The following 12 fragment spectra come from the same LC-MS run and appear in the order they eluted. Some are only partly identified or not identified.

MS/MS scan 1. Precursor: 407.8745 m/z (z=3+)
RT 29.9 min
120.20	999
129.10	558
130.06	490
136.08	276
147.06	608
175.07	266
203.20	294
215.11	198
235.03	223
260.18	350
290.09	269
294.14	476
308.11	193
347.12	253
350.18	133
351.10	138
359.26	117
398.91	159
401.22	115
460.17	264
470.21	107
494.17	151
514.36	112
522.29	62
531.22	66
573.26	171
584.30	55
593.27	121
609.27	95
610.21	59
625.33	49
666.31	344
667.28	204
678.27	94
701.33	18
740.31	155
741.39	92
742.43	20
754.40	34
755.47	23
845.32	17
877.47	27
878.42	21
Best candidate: unknown

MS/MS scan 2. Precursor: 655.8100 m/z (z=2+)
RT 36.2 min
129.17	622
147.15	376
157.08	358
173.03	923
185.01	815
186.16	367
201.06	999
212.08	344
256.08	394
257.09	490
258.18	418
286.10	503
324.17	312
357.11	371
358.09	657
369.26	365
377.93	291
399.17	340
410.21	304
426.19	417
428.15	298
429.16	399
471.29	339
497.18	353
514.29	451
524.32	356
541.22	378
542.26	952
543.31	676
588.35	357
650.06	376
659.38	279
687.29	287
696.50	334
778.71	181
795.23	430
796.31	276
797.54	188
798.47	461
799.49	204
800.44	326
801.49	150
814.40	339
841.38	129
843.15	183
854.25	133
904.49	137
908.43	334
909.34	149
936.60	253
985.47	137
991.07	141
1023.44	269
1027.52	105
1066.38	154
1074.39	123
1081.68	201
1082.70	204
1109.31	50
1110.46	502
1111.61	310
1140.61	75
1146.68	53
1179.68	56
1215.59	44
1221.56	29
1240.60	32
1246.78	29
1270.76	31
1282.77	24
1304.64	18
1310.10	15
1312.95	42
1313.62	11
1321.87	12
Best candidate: no reliable match

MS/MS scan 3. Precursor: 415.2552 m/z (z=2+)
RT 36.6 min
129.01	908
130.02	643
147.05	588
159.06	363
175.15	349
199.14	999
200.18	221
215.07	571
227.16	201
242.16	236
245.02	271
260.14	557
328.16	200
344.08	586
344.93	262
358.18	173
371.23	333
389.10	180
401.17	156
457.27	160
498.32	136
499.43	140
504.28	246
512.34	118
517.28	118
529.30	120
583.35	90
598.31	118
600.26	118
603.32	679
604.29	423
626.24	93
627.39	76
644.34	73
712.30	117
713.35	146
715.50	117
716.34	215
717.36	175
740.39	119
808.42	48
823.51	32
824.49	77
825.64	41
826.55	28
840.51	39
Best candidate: IIVDELK 0.98
Peak annotations:
ion	m/z
y1 +K	147.05
y2 +L	260.14
y3 +E	389.10
y4 +D	504.28
y5 +V	603.32
y6 +I	716.34
b2 +II	227.16
y1-H2O	129.01
y2-H2O	242.16
a2	199.14

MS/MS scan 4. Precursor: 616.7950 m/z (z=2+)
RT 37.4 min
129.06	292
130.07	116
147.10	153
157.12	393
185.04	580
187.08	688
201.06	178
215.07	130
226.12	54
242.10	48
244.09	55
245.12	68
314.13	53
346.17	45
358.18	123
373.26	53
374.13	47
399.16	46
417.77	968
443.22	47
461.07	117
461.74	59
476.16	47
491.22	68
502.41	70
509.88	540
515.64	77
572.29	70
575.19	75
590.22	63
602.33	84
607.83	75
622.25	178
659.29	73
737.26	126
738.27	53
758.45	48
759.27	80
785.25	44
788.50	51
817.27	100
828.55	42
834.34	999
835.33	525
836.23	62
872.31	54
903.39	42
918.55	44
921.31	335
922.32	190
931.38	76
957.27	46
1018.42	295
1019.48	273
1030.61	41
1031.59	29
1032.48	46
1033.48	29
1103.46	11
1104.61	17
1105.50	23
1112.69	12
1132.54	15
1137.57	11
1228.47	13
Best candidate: not identified

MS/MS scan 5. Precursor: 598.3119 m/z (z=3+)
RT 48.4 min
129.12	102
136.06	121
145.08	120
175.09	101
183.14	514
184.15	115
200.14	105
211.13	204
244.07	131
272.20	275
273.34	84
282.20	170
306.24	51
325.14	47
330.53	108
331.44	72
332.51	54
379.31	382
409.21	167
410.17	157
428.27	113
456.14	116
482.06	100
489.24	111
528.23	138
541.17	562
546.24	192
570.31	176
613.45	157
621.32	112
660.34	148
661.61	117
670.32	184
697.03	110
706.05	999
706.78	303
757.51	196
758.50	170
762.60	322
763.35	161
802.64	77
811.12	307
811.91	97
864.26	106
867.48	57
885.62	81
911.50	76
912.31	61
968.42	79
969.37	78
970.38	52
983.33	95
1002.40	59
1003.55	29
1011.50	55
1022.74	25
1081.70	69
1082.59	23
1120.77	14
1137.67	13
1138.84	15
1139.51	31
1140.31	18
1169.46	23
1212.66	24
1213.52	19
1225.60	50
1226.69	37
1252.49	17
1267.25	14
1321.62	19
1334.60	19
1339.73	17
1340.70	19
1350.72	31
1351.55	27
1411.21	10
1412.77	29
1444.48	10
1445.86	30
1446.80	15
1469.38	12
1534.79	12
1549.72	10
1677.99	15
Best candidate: none found

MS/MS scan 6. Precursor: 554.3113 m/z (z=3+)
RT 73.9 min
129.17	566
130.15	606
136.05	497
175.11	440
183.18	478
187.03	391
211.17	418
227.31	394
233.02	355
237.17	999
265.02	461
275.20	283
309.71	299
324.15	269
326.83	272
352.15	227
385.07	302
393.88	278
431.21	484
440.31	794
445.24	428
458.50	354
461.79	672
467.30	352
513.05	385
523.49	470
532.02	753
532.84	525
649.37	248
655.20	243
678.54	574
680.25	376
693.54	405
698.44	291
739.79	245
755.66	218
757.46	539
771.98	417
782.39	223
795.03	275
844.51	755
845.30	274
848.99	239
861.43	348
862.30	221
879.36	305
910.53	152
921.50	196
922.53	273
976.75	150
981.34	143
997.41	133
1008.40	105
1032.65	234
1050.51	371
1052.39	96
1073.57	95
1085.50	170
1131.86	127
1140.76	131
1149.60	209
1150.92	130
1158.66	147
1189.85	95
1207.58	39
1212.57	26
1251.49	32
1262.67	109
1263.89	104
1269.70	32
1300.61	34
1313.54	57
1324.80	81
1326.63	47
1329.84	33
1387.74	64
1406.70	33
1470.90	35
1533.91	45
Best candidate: STLPLVQEFLEEKK 0.90
Peak annotations:
ion	m/z
y2 +KK	275.20
y7	922.53
y7++	461.79
y8 +Q	1050.51
y9 +V	1149.60
y10 +L	1262.67
y11++ +P	680.25
y1-H2O	129.17

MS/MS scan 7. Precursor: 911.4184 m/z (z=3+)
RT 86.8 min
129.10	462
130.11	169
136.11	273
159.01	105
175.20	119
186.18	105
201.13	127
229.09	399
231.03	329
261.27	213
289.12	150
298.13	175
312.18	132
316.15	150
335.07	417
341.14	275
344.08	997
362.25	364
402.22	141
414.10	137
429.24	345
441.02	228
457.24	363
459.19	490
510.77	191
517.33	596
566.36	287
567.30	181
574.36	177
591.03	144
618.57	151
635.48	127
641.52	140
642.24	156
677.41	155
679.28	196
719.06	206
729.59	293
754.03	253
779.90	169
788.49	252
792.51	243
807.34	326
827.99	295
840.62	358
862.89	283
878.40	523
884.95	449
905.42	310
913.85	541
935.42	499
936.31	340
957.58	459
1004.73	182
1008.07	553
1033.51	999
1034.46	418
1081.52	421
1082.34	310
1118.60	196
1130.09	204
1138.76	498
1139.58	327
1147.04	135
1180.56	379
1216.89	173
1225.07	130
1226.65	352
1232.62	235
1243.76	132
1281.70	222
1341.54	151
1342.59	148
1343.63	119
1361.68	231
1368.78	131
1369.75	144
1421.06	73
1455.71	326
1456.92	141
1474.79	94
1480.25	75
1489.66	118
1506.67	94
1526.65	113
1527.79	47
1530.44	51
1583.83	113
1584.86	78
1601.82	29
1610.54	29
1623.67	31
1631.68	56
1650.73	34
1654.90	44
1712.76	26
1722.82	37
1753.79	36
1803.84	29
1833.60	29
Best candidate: [Gln->pyro-Glu]-QLPDKWQHDLFDSGFGAGAGMETGGK 0.90
Peak annotations:
ion	m/z
y3 +GGK	261.27
y4 +T	362.25
y7 +GME	679.28
y9 +GA	807.34
y10 +A	878.40
y11 +G	935.42
y15	1341.54
y17 +LF	1601.82
b9++	566.36
b12 +LFD	1506.67
b12++	754.03
b14 +SG	1650.73
b25+++	862.89
y1-H2O	129.10
y2-H2O	186.18
y17-H2O++	792.51
b12-NH3	1489.66
b13-H2O++	788.49
y14 or b10-H2O	1226.65
precursor-H2O+++	905.42
imm. W	159.01
y11 M+1	936.31
y15 M+1	1342.59

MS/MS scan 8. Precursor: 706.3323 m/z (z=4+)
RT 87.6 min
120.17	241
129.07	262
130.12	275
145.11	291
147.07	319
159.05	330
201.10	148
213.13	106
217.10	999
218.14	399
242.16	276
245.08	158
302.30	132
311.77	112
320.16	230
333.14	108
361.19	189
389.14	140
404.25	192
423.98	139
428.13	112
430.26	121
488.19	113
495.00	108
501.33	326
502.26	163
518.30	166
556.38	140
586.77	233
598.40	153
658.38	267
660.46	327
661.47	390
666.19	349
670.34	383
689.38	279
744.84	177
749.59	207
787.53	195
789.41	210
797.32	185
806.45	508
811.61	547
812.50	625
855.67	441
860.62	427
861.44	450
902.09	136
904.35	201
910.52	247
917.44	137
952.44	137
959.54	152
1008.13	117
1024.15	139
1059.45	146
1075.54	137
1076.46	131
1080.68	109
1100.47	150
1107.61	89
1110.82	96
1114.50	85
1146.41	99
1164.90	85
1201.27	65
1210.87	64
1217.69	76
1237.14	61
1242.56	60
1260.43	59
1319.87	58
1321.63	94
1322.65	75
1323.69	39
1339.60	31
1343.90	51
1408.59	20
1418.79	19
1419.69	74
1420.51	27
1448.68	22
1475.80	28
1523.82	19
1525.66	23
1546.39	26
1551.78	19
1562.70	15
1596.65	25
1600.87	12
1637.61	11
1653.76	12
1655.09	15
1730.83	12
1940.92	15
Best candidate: no peptide assigned

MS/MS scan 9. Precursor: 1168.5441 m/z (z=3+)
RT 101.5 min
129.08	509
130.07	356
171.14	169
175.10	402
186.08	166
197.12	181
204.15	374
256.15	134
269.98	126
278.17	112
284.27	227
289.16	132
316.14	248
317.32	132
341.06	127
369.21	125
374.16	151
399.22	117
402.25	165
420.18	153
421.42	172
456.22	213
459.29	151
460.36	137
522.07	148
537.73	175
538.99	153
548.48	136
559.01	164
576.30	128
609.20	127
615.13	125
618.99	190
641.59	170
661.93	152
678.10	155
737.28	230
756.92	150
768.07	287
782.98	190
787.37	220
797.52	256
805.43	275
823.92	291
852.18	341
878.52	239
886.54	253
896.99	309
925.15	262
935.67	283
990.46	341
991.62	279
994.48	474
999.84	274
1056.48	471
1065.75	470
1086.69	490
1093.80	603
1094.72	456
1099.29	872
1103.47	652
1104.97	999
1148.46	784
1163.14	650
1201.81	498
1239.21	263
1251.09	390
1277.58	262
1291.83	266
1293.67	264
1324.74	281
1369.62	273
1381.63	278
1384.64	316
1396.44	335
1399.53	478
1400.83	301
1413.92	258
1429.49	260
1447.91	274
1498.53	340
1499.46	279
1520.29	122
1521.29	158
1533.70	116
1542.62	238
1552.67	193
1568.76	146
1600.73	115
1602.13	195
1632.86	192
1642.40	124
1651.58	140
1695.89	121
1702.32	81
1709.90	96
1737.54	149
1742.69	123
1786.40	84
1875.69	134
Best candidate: unknown

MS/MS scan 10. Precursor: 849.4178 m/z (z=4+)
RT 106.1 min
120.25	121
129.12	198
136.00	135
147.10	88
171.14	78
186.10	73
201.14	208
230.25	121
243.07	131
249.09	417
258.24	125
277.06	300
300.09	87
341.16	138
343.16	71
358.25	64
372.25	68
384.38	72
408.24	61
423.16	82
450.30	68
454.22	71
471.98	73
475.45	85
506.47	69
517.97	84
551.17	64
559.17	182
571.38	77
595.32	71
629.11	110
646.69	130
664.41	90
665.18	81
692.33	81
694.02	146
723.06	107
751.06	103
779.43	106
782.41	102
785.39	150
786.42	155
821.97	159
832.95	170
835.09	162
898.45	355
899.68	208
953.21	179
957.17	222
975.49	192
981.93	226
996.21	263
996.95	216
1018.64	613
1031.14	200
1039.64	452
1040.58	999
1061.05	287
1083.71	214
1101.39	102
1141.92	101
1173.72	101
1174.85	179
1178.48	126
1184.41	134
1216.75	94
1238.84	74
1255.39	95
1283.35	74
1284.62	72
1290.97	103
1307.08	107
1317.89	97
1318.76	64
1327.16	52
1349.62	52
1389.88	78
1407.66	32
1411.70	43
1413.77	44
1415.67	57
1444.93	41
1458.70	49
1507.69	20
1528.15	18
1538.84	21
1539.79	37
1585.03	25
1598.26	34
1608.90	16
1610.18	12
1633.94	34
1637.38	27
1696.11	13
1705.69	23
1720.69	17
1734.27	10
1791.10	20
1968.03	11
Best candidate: no peptide assigned

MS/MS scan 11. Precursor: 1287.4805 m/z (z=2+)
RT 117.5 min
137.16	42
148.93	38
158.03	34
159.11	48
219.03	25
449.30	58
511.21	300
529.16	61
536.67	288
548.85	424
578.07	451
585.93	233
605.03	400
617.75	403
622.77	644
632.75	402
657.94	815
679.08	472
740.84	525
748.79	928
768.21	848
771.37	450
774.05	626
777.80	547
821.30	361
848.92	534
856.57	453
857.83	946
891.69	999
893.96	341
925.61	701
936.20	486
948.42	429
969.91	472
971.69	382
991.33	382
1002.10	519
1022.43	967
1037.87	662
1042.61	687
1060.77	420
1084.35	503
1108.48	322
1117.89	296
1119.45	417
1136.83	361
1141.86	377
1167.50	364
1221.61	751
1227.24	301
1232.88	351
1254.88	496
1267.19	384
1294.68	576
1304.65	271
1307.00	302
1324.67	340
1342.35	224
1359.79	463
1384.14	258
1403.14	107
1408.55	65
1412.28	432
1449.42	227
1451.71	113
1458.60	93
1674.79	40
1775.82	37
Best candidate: no peptide assigned

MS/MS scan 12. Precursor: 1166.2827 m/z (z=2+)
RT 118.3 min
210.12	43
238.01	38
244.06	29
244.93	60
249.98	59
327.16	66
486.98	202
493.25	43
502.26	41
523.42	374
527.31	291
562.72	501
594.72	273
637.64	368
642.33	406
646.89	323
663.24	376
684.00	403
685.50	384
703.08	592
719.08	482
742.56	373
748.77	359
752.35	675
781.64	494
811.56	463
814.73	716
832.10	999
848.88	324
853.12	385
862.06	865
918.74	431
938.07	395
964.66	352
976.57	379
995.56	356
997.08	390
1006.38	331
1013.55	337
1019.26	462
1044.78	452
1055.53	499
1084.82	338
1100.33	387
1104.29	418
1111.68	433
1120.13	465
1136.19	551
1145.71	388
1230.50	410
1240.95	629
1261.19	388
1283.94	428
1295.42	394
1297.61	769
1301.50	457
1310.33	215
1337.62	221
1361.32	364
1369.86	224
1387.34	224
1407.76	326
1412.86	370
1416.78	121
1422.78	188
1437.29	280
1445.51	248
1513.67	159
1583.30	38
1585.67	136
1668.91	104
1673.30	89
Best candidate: unassigned

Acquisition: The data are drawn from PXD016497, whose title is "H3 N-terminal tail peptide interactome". Organism: Xenopus laevis. Sample conditions: material: egg extract; extract: biotinylated H3.3 N-terminal tail peptide pull-down, streptavidin beads. Peptides were generated by digestion with trypsin. Acquisition details: instrument Orbitrap Fusion, fragmentation HCD. MS2 resolution: low (0.5 m/z tolerance).